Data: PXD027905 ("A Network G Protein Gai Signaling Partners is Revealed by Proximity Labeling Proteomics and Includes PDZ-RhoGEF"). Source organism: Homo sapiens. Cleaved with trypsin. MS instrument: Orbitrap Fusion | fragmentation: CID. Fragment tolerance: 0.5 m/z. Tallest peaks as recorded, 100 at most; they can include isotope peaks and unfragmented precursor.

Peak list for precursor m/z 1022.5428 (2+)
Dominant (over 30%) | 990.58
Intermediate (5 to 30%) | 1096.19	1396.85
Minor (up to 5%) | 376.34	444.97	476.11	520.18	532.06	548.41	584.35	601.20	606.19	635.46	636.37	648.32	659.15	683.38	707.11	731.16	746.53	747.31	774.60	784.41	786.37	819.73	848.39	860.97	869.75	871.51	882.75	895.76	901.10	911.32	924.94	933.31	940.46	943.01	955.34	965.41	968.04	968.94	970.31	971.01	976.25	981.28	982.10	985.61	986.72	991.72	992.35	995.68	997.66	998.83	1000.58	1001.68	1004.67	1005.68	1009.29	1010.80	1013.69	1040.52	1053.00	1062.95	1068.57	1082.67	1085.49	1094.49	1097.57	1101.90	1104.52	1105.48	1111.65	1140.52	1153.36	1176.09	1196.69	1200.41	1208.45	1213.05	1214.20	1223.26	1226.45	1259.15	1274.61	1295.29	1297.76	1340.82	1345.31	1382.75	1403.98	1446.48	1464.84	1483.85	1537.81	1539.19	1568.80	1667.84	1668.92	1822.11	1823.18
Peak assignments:
y1: 376.34
y4: 635.46
y4 13C: 636.37
b4: 648.32
y7: 940.46
parent-H2O(2+): 1013.69
y10: 1196.69
y11: 1297.76
y12: 1396.85
Putative peptide: (+229.16)-M(+15.99)VGDVTGAQAYASTAK(+229.16) 90%
PTMs: a TMT 6/10/11-plex tag on the N-terminus, oxidation on M1 and a TMT 6/10/11-plex tag on K16
Formula: C82[13C]8H148N20[15N]2O29S
Calculated mass: 2043.0712 Da
Measured neutral mass: 2043.071 Da
Order taken from the database: M1-D4, G7-Q9, A10-A12, S13-A15